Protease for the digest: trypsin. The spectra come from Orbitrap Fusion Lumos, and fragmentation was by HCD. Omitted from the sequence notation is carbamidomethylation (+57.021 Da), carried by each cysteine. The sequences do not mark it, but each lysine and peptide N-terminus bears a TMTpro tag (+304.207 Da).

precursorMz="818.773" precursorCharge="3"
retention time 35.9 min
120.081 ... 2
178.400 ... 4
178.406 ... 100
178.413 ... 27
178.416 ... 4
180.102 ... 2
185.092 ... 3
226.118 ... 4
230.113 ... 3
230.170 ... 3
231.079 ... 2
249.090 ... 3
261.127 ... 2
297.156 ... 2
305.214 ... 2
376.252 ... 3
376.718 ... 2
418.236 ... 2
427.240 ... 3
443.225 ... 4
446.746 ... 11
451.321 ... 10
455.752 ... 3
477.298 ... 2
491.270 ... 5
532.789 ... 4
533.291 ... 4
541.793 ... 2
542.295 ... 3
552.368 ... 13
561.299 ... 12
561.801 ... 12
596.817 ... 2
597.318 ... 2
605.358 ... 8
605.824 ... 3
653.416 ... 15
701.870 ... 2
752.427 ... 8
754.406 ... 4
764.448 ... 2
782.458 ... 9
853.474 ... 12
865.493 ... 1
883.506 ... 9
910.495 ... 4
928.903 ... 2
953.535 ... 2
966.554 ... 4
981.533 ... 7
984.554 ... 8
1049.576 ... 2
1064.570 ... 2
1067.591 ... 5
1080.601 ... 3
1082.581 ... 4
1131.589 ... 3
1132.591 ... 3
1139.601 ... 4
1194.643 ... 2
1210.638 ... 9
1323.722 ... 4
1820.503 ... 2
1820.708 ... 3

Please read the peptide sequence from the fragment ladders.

Since the precursor at m/z 818.773 has charge 3+, its neutral mass is 2453.297 Da.

Reading the y ions from the C-terminus, with water plus a proton (19.018) as the start:
y1 451.321: +432.303 = K(+304.21)
y2 552.368: +101.047 = T
y3 653.416: +101.048 = T
y4 782.458: +129.042 = E
y5 883.506: +101.048 = T
y6 984.554: +101.048 = T
y7 1131.589: +147.035 = M(+15.99)
From: last y ion; to: whole peptide (MH+); difference: 1322.72 = a stretch that the mass alone does not identify

b ions, from the N-terminus, starting at a proton (1.007):
b1 376.252: +375.245 = A with the terminal +304.21
b2 477.298: +101.046 = T
b3 605.358: +128.060 = Q
b4 752.427: +147.069 = F
b5 853.474: +101.047 = T
b6 910.495: +57.021 = G
b7 981.533: +71.038 = A
b8 1082.581: +101.048 = T
b9 1139.601: +57.020 = G
b10 1210.638: +71.037 = A
b11 1323.722: +113.084 = L/I

The matched sequence, ATQFTGATGAIM[Oxidation]TTETTK, has a theoretical mass of 2453.297 Da. The steps do not tell L from I, so the letters chosen there are not shown by the ladders.

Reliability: 0.99
Ion assignments: 120.081 (imm. F) | 230.113 (TGA internal) | 305.214 (cleaved tag) | 376.252 (b1) | 451.321 (y1) | 477.298 (b2) | 552.368 (y2) | 605.358 (b3) | 653.416 (y3) | 752.427 (b4) | 764.448 (y4-18) | 782.458 (y4) | 853.474 (b5) | 865.493 (y5-18) | 883.506 (y5) | 910.495 (b6) | 953.535 (a7) | 981.533 (b7) | 984.554 (y6) | 1064.570 (b8-18) | 1067.591 (y7-64) | 1082.581 (b8) | 1131.589 (y7) | 1132.591 (y7 isotope) | 1139.601 (b9) | 1210.638 (b10) | 1323.722 (b11)